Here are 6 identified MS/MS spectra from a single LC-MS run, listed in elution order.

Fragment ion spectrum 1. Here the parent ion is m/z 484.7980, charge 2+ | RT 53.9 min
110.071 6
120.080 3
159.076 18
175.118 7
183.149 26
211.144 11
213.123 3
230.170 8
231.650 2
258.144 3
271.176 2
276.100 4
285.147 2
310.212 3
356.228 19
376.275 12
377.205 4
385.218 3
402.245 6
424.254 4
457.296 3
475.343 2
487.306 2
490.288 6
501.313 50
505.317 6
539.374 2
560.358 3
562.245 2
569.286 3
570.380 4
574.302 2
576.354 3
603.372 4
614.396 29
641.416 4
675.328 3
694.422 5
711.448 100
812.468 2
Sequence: TGVPIVNLR
Confidence: 0.99
Runners-up: -
Peak identities: b(2) at 159.076 | y(1) at 175.118 | internal PI-CO at 183.149 | internal PI at 211.144 | b(3) at 258.144 | y(2)-NH3 at 271.176 | internal VPI at 310.212 | y(6)++ at 356.228 | y(3)-NH3 at 385.218 | y(3) at 402.245 | internal PIVN at 424.254 | y(4) at 501.313 | y(5) at 614.396 | y(6)-NH3 at 694.422 | y(6) at 711.448

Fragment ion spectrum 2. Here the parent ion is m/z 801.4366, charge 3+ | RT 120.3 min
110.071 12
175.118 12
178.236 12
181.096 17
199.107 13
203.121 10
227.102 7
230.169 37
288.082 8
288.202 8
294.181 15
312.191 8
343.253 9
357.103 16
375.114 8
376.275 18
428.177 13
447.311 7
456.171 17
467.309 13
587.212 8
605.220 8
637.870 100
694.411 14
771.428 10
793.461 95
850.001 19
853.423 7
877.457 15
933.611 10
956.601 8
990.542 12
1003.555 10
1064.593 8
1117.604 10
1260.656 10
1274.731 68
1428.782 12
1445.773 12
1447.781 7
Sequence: DGDSVMVLPTIPEDEAK(tmt)K(tmt)
Confidence: 0.99
Runners-up: -
Peak identities: internal PT-H2O at 181.096 | internal PT at 199.107 | internal PE at 227.102 | whole tag at 230.169 | b(3) at 288.082 | internal LPT-H2O at 294.181 | internal LPT at 312.191 | b(4)-H2O at 357.103 | b(4) at 375.114 | y(1) at 376.275 | b(5)-H2O at 456.171 | y(4)++ at 467.309 | b(6)-H2O at 587.212 | b(6) at 605.220 | y(7)++ at 637.870 | y(8)++ at 694.411 | y(10)++ at 793.461 | y(11)++ at 850.001 | y(4) at 933.611 | y(7) at 1274.731

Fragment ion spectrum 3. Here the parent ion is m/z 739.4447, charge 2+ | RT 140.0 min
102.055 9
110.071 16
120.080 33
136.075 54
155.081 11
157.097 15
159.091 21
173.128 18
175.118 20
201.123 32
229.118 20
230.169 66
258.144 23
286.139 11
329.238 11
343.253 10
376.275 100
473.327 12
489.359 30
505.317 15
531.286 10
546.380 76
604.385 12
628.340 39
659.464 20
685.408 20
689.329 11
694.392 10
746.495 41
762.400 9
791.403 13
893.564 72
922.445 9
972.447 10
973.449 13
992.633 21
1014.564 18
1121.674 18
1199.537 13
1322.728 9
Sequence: SIGVEVFSLGIK(tmt)
Confidence: 0.99
Runners-up: -
Peak identities: Imm-E at 102.055 | Imm-F at 120.080 | internal GV at 157.097 | a(2) at 173.128 | b(2) at 201.123 | internal VE at 229.118 | whole tag at 230.169 | b(3) at 258.144 | internal GVE at 286.139 | y(1) at 376.275 | y(2) at 489.359 | y(3) at 546.380 | y(4) at 659.464 | y(5) at 746.495 | y(6) at 893.564 | y(7) at 992.633 | y(8) at 1121.674

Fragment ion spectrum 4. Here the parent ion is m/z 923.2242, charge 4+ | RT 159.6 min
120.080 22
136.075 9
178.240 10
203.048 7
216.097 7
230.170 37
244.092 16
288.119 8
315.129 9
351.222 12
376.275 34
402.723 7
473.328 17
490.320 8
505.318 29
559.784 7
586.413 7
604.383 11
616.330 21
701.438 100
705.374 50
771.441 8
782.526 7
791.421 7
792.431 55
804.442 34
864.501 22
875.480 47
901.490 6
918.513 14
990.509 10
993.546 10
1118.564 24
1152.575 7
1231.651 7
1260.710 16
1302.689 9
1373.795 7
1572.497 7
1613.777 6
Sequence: (tmt)-AFAADVAN(deam)QLATDAVQIFGGSGFNTEYPVEK(tmt)
Confidence: 0.90
Runners-up: -
Peak identities: Imm-F at 120.080 | Imm-Y at 136.075 | internal NT at 216.097 | whole tag at 230.170 | internal N(deam)Q at 244.092 | internal ATD at 288.119 | internal AN(deam)Q at 315.129 | y(4)++ at 351.222 | y(1) at 376.275 | y(2) at 505.318 | y(3) at 604.383 | y(4) at 701.438 | b(5) at 705.374 | b(6) at 804.442 | y(5) at 864.501 | b(7) at 875.480 | b(8) at 990.509 | y(6) at 993.546 | b(9) at 1118.564 | b(10) at 1231.651 | b(11) at 1302.689

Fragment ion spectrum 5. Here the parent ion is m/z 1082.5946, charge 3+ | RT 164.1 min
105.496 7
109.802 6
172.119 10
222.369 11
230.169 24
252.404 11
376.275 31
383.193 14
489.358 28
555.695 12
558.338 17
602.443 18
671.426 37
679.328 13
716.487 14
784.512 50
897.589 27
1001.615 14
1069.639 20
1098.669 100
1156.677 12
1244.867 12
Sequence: (tmt)-TNILLLGDSMGDLTMADGVPGVENILK(tmt) picked at isotope +1
Confidence: 0.90
Runners-up: -
Peak identities: whole tag at 230.169 | y(1) at 376.275 | internal PGVE at 383.193 | y(2) at 489.358 | b(3) at 558.338 | y(3) at 602.443 | b(4) at 671.426 | y(4) at 716.487 | b(5) at 784.512 | b(6) at 897.589 | y(7) at 1001.615 | b(8) at 1069.639 | y(8) at 1098.669 | b(9) at 1156.677

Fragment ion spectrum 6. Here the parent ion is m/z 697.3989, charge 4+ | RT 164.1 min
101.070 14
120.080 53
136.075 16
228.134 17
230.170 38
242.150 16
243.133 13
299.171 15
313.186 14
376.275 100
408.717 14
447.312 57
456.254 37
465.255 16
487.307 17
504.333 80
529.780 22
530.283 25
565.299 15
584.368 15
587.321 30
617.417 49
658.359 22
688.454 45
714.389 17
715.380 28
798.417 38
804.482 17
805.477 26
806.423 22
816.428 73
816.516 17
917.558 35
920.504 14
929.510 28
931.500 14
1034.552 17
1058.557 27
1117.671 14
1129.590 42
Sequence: (tmt)-EEVAGTLEAVQAIQSITQALQK(tmt) picked at isotope +1
Confidence: 0.99
Runners-up: -
Peak identities: Imm-Q at 101.070 | internal VQ at 228.134 | whole tag at 230.170 | internal IQ at 242.150 | internal LE at 243.133 | internal AVQ at 299.171 | internal QAI at 313.186 | y(1) at 376.275 | y(2)-NH3 at 487.307 | y(2) at 504.333 | b(3) at 587.321 | y(3) at 617.417 | b(4) at 658.359 | y(4) at 688.454 | b(5) at 715.380 | b(6)-H2O at 798.417 | b(6) at 816.428 | y(5) at 816.516 | y(6) at 917.558 | b(7) at 929.510 | b(8) at 1058.557 | y(8) at 1117.671 | b(9) at 1129.590

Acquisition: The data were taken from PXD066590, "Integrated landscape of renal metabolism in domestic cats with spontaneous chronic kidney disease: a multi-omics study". This sample is of Felis catus origin. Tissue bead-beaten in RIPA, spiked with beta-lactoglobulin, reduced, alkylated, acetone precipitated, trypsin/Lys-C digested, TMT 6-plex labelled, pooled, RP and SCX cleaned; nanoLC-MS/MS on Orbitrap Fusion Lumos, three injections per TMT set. Sample details: material: kidney cortex. For digestion, trypsin was used. The measurements were made on Orbitrap Fusion Lumos.